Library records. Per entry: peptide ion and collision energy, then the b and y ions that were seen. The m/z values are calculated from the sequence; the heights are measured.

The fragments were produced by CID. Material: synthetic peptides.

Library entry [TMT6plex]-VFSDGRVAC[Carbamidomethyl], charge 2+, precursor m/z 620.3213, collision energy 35
179.048 2 = y1
250.086 4 = y2
329.239 13 = b1
349.154 2 = y3
446.248 16 = b6++
476.307 8 = b2
495.782 6 = b7++
505.255 2 = y4
531.301 30 = b8++
562.277 100 = y5
563.339 25 = b3
677.304 6 = y6
678.366 91 = b4
735.387 2 = b5
764.336 7 = y7
891.489 6 = b6
911.404 27 = y8
1061.594 1 = b8

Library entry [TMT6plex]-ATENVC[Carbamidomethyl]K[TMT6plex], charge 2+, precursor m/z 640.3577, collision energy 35
301.207 44 = b1
375.212 5 = y4++
376.276 55 = y1
402.255 27 = b2
490.258 2 = y6++
531.298 72 = b3
536.306 100 = y2
635.375 13 = y3
645.341 35 = b4
744.409 49 = b5
749.418 92 = y4
878.460 40 = y5
904.440 31 = b6
979.508 88 = y6

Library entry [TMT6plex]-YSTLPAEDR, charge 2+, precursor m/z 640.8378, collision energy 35
290.146 42 = y2
393.234 23 = b1
419.188 1 = y3
480.266 16 = b2
490.226 2 = y4
581.313 33 = b3
587.278 55 = y5
694.397 100 = b4
700.362 12 = y6
791.450 2 = b5
801.410 17 = y7
862.487 21 = b6
888.442 49 = y8
991.530 69 = b7
1106.557 76 = b8

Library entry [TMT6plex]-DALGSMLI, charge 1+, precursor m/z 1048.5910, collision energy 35
345.197 8 = b1
416.234 9 = b2
529.318 17 = b3
586.340 13 = b4
673.372 28 = b5
704.401 3 = y7
804.412 59 = b6
917.496 100 = b7

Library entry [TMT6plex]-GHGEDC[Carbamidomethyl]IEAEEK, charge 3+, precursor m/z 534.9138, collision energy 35
212.629 13 = b2++
241.140 13 = b3++
276.155 41 = y2
287.192 8 = b1
305.661 49 = b4++
359.685 5 = y6++
363.174 92 = b5++
405.198 13 = y3
424.251 46 = b2
439.700 10 = y7++
443.190 100 = b6++
476.235 62 = y4
481.272 23 = b3
497.213 15 = y8++
499.732 51 = b7++
564.253 90 = b8++
590.245 10 = y10++
599.772 82 = b9++
605.278 72 = y5
610.315 13 = b4
664.293 77 = b10++
718.362 44 = y6
725.342 15 = b5
728.814 26 = b11++
878.392 36 = y7
885.372 5 = b6
993.419 26 = y8
998.456 5 = b7
1127.499 5 = b8

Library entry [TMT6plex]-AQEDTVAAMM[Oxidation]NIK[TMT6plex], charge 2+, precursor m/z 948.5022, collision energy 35
376.276 40 = y1
558.308 20 = b3
603.403 20 = y3
673.335 100 = b4
774.383 20 = b5
873.452 80 = b6
881.479 40 = y5
1015.526 40 = b8
1023.553 40 = y7
1146.566 20 = b9
1223.669 40 = y9
1520.729 20 = b12

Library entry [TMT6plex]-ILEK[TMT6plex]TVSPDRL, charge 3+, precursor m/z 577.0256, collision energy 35
288.203 21 = y2
343.254 7 = b1
456.338 5 = b2
471.823 5 = b4++
500.283 5 = y4
522.347 17 = b5++
585.381 5 = b3
587.315 5 = y5
615.397 31 = b7++
637.369 7 = y9++
686.383 2 = y6
693.911 21 = y10++
721.437 100 = b9++
787.431 57 = y7
799.488 2 = b10++

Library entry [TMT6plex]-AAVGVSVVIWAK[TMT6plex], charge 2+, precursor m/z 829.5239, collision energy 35
301.207 31 = b1
372.244 51 = b2
376.276 53 = y1
447.313 51 = y2
471.313 62 = b3
516.326 4 = y7++
528.334 62 = b4
594.371 4 = y9++
627.403 71 = b5
633.392 100 = y3
643.905 16 = y10++
679.424 2 = y11++
714.435 51 = b6
746.476 73 = y4
813.503 53 = b7
845.545 60 = y5
912.572 93 = b8
944.613 27 = y6
1025.656 82 = b9
1031.645 100 = y7
1130.714 20 = y8
1187.735 96 = y9
1211.735 18 = b10
1282.772 20 = b11
1286.803 24 = y10
1357.840 24 = y11

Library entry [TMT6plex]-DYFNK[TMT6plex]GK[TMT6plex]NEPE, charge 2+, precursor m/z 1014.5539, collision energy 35
345.197 6 = b1
508.260 2 = b2
630.372 2 = y7++
655.329 4 = b3
687.393 2 = y8++
760.927 2 = y9++
769.372 4 = b4
770.958 12 = b7++
827.980 34 = b8++
842.459 42 = y10++
845.457 2 = y5
892.501 100 = b9++
902.478 9 = y6
941.027 9 = b10++
1126.630 5 = b5
1183.651 2 = b6
1259.736 3 = y7
1373.779 3 = y8
1520.847 2 = y9
1683.911 4 = y10